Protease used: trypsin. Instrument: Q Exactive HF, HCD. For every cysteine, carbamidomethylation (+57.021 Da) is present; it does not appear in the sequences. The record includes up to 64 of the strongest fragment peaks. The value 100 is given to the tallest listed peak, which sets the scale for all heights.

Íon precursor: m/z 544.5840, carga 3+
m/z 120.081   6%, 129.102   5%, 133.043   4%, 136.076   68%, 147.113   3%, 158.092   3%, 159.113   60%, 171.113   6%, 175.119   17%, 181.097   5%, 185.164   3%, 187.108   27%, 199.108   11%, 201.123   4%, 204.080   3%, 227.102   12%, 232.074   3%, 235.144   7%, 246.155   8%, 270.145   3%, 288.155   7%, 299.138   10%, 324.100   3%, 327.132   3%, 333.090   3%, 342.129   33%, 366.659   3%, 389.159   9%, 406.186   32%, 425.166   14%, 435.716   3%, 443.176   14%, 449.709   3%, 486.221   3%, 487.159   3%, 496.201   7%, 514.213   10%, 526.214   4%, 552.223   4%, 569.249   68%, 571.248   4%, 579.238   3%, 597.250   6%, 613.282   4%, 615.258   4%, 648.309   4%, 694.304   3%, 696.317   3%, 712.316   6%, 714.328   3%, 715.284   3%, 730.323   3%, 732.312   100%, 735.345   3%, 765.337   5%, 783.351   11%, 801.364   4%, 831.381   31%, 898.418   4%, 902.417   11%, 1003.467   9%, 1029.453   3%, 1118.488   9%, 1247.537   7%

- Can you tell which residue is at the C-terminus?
  It is arginine (R).

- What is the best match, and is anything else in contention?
  SVTPEDTAVYYCAR - very high, 99%

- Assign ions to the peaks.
  y1 at 175.119 | y2 at 246.155 | y3 at 406.186 | y4 at 569.249 | y5 at 732.312 | y5^2 at 366.659 | y6 at 831.381 | y7 at 902.417 | y8 at 1003.467 | y9 at 1118.488 | y10 at 1247.537 | b2 at 187.108 | b3 at 288.155 | b7 at 730.323 | b8 at 801.364 | y1-NH3 at 158.092 | y3-NH3 at 389.159 | y4-NH3 at 552.223 | y5-NH3 at 715.284 | b3-H2O at 270.145 | b7-H2O at 712.316 | b8-H2O at 783.351 | a2 at 159.113 | int AV at 171.113 | int TP-H2O at 181.097 | int TP at 199.108 | int VT at 201.123 | int CA-CO at 204.080 | int PE at 227.102 | int CA at 232.074 | int YY-CO at 299.138 | int YC at 324.100 | int YY at 327.132 | int PED at 342.129 | int TPED at 443.176 | int PEDTA at 514.213 | int PEDTAV at 613.282 | imm(C(cam)) at 133.043 | imm(Y) at 136.076

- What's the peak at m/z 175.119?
  The ion y1 accounts for m/z 175.119: the last residue (R), charge 1+.

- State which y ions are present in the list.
  y1, y2, y3, y4, y5, y6, y7, y8, y9 and y10.

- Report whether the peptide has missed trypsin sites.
  None.